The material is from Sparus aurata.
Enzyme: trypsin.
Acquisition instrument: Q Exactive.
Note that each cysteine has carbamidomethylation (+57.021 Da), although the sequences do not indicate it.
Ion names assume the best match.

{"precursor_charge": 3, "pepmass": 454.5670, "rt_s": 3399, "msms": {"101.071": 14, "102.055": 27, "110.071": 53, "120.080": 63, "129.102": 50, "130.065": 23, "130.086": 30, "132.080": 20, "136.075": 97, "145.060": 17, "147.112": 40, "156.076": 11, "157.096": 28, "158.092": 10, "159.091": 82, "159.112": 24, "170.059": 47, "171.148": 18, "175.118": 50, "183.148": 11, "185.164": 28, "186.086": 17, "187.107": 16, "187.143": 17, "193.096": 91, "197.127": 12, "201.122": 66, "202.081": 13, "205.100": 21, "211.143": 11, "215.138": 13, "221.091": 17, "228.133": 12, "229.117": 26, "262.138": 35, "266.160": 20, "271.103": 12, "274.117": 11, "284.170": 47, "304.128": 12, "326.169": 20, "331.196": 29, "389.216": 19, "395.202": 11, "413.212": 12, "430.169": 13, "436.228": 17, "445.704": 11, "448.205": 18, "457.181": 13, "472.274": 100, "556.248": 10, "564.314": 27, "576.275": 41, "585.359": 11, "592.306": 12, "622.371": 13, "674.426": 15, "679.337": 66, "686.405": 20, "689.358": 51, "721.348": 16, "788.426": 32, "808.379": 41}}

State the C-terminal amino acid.
The residue is lysine (K).

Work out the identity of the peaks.
147.112,y(1) +K
284.170,y(2) +H
413.212,y(3) +E
576.275,y(4) +Y
689.358,y(5) +I
788.426,y(6) +V
187.107,b(2) +VS
129.102,y(1)-H2O
130.086,y(1)-NH3
266.160,y(2)-H2O
395.202,y(3)-H2O
556.248,b(6)-H2O
159.112,a(2)
202.081,SGG internal
430.169,YEH internal
102.055,Imm-E
110.071,Imm-H
136.075,Imm-Y
159.091,Imm-W

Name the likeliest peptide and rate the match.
{"VSGGSWVIYEHK": 0.99}

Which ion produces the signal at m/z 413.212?
m/z 413.212 is identified as y(3), representing the last 3 residues (EHK), charge 1+.